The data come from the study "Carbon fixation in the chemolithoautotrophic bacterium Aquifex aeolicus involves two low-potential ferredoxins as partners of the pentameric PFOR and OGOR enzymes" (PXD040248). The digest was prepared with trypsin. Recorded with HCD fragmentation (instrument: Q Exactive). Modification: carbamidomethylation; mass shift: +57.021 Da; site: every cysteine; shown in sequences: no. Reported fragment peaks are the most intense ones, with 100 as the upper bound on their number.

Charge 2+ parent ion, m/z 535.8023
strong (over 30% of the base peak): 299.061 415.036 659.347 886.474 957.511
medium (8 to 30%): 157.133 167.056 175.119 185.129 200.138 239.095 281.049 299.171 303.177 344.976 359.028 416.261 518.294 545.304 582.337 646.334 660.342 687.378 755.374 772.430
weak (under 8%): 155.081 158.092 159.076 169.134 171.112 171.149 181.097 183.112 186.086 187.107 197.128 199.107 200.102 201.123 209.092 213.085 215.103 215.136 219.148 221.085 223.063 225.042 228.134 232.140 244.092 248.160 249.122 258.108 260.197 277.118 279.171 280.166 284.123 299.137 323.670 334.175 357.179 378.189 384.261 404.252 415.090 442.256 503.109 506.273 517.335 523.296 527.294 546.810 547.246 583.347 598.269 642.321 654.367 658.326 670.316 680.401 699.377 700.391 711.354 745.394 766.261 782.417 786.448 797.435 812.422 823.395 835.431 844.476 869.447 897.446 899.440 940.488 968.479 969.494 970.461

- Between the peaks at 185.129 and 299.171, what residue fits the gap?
  A gap of 114.042 fits asparagine (N), residue mass 114.043.

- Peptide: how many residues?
  Length: 10 residues.

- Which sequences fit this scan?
  IANLNEIAGR
Conf.: 0.99
Other possibilities: n/a

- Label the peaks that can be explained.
  y1 175.119, y2 232.140, y3 303.177, y4 416.261, y5 545.304, y6 659.347, y7 772.430, y8 886.474, y9 957.511, b2 185.129, b3 299.171, y1-NH3 158.092, y6-NH3 642.321, y8-NH3 869.447, y9-NH3 940.488, a2 157.133, int(LNE) 357.179

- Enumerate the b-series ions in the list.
  b2 and b3.

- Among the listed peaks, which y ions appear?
  y1, y2, y3, y4, y5, y6, y7, y8 and y9.

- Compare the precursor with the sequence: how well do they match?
  Referenced to the computed m/z of 535.8013, the error is +1.9 ppm.